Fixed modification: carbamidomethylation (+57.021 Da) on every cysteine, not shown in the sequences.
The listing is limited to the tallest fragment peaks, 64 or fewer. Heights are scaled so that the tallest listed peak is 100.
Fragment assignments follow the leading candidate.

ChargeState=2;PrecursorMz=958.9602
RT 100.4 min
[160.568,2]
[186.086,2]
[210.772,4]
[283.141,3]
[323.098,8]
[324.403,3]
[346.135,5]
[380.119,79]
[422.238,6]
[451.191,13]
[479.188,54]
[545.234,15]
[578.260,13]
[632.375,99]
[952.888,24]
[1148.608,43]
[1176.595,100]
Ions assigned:
y4 422.238
y6 +PL 632.375
y12 1176.595
b4 323.098
b5 +G 380.119
b6 +V 479.188
b7 +V 578.260
a6 451.191
int AGG 186.086
int PGGA 283.141
int PGGAFD 545.234
Proposed peptides:
1. GDAGGVVYPGGAFDPLGFAK and a sodium ion in place of a proton (+21.982 Da), position not fixed by the fragments (0.40)
2. none of these (0.60)

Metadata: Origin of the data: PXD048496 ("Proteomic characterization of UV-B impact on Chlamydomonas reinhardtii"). Sample organism: Chlamydomonas reinhardtii. The sample: material: cells, membrane-enriched pellet; treatment: control (UV-B blocked); time: 16 h; medium: High Salt Medium. Proteolytic enzyme: trypsin. Tandem mass spectra were obtained on Q Exactive HF.